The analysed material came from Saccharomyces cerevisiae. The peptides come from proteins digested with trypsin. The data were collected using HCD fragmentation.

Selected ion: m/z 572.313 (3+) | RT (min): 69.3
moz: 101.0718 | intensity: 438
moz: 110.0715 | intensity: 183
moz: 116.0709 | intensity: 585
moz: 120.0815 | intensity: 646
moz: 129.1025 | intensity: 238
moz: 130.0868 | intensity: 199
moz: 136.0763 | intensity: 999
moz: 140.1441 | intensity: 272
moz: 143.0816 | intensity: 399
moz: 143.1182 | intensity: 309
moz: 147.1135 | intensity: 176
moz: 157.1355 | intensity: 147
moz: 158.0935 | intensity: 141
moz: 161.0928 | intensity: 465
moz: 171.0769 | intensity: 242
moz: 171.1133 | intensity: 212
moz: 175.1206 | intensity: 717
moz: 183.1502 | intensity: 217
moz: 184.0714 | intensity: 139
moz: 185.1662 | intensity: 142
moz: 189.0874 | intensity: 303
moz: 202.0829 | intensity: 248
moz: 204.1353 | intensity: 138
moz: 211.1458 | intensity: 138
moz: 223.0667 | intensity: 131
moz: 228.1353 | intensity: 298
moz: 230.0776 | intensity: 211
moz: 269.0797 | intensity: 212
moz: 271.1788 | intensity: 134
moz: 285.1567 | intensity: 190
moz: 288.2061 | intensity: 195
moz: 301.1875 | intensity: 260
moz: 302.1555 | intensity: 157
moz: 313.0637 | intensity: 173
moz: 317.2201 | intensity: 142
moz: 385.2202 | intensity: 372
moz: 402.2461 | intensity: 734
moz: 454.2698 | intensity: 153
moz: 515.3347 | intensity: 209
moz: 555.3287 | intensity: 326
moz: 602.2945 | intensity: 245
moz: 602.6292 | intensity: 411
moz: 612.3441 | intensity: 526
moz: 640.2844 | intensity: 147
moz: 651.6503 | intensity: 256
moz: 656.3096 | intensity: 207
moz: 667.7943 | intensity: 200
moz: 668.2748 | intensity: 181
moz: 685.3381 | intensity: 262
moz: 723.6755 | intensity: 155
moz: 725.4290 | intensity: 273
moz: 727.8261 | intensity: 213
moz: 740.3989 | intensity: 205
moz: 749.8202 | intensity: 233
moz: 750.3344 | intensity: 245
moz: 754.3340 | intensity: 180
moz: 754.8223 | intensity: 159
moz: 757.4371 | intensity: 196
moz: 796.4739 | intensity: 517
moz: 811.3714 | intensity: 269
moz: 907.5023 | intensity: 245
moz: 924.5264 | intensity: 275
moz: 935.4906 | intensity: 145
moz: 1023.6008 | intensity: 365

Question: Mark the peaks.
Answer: y1 +K at 147.1135 | y2 +G at 204.1353 | y3 +L at 317.2201 | y4 +H at 454.2698 | y6 +SA at 612.3441 | y7 +L at 725.4290 | y8 +A at 796.4739 | y9 +Q at 924.5264 | y10 +V at 1023.6008 | b2 +ST at 189.0874 | y1-H2O at 129.1025 | y1-NH3 at 130.0868 | y9-NH3 at 907.5023 | b2-H2O at 171.0769 | a2 at 161.0928 | MGL internal at 302.1555 | immonium Q at 101.0718 | immonium H at 110.0715

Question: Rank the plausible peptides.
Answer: STTTMGLVQALSAHLGK [firm]

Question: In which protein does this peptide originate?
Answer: C-1-tetrahydrofolate synthase, mitochondrial (MIS1, P09440), residues 415 to 431.

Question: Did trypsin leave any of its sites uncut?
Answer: No missed sites.